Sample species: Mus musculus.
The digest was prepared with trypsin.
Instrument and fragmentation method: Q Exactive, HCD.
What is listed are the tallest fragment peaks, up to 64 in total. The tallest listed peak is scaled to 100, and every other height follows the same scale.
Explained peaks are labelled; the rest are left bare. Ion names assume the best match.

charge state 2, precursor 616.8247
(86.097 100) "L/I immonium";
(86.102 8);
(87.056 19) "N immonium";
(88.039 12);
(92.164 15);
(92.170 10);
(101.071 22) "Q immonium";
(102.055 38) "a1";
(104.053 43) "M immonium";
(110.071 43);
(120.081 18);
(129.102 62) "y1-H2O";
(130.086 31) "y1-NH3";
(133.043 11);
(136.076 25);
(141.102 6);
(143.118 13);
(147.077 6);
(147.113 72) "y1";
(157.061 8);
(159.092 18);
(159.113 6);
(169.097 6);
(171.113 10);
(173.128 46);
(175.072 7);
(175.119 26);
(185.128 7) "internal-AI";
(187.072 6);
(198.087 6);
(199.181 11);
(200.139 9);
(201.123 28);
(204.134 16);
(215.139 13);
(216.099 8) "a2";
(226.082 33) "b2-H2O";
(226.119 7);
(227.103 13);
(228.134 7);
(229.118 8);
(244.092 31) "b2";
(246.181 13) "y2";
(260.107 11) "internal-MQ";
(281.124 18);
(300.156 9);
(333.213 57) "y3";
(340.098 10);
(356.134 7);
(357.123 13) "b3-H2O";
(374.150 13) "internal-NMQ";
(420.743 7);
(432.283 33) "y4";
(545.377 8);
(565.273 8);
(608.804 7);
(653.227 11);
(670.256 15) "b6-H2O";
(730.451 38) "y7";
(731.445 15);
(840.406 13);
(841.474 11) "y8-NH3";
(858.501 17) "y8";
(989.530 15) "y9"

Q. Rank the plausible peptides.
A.
- ENMQNAIVSVK	very high, 99%

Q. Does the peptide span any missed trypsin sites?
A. None present.